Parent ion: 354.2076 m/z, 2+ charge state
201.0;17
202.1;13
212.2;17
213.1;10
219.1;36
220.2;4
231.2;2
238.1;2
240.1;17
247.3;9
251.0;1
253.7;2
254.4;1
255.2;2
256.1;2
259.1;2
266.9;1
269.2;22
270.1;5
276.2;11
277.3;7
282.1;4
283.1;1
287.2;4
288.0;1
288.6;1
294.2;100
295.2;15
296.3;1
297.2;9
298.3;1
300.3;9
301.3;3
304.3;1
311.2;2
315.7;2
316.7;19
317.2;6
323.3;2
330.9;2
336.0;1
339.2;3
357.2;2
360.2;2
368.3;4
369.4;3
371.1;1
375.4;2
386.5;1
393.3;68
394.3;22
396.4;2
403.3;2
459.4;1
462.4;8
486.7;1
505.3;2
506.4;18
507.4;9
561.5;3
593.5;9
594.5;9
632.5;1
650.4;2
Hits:
- GGSIVFK | firm
PTMs: none
Precursor error: -1.0 ppm
Share of listed intensity explained: 46%
Observed mass: 706.401 Da
Termini: one end was not made by the enzyme
Order not shown by the fragments: none
Fragment assignments: y4^2 253.7, y2-18 276.2, a4 287.2, y2 294.2, b4-18 or y5^2 297.2, y3 393.3, y3 13C 394.3, y4 506.4, b6 561.5, y5 593.5, y6 650.4

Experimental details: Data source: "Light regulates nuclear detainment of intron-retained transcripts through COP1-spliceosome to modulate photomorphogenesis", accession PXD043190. This sample is of Arabidopsis thaliana origin. Recorded for this sample: genotype: DCS4 overexpression (Flag tag); treatment: immunoprecipitation bait DCS4 (Flag tag). The proteins had been digested by trypsin. Acquisition: HCD on Orbitrap Fusion. Expect fragment mass errors of up to 0.5 m/z.